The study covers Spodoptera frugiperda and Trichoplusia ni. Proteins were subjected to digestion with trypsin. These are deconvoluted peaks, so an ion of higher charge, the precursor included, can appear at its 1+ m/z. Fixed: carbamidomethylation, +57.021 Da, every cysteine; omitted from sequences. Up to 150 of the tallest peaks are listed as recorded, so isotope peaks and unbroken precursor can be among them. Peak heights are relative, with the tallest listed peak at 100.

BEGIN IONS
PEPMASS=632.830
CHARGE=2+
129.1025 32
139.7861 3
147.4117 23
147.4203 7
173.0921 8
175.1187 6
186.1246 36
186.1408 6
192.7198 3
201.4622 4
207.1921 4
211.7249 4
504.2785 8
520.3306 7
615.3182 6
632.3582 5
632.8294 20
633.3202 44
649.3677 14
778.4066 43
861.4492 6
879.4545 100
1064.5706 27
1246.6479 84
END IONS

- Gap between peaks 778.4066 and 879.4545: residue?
  The two peaks differ by 101.0479; this matches threonine (T), residue mass 101.0477.

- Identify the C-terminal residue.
  Arginine, i.e. R.

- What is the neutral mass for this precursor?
  Computed: 1263.645 Da. Method: (m/z − 1.00728) × 2.

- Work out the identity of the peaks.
  175.1187: y1 +R, 649.3677: y5, 778.4066: y6 +E, 879.4545: y7 +T, 504.2785: y8^2+ +K, 1064.5706: y9 +G, 861.4492: y7-18, 173.0921: a2, 632.8294: parent^2+, 186.1246: GK internal

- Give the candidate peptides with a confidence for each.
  {"EAGKTEEVVFR": "very high, 99%"}

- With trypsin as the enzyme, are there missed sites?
  Missed cleavages: 1; C-terminal to K4.

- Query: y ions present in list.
  y1, y5, y6, y7, y8 and y9.